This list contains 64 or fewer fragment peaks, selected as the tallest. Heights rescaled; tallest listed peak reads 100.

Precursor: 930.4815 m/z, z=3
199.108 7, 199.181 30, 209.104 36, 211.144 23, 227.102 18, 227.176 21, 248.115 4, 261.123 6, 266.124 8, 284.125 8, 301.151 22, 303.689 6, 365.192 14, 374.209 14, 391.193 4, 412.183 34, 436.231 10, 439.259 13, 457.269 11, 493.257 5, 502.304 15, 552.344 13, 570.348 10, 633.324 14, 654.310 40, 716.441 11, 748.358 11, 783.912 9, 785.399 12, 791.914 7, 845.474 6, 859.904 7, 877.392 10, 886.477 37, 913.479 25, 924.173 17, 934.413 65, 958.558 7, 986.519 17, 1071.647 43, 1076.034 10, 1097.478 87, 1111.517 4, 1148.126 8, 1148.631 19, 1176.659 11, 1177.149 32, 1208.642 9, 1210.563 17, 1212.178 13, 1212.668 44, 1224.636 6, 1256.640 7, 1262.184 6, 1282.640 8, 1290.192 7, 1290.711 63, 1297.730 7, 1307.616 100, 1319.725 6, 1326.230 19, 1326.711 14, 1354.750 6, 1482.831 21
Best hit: LLETIKPYLPE[+57.0215]GAPIYGEDELTDR
Est. probability: 0.65
Close rivals: none
Peak identities:
391.19: y3
633.32: y5
748.36: y6
877.39: y7
934.41: y8
1097.48: y9
1210.56: y10
1307.62: y11
654.31: y11(2+)
859.90: y15(2+)
227.18: b2
457.27: b4
570.35: b5
958.56: b8
1071.65: b9
1354.75: b11
1482.83: b13
439.26: b4-H2O
552.34: b5-H2O
199.18: a2
211.14: internal LP
261.12: internal PY
284.13: internal PE[+57.0215]
374.21: internal PYL
412.18: internal PE[+57.0215]GA
502.30: internal IKPY

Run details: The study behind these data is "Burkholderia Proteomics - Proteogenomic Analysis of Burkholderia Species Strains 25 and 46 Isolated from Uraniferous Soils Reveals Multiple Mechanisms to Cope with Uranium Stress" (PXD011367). Derived from Burkholderia sp. H5.7(2011). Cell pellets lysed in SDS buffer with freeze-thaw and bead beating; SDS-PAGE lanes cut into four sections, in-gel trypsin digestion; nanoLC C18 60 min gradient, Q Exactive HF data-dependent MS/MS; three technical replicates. Recorded for this sample: strain: SRS-46; genome: SAMN08567954; material: cells; treatment: untreated (no uranium); dose: 0 µM uranium; time: 1 day; medium: 4 M medium with 0.04% yeast extract. Proteolysis: trypsin.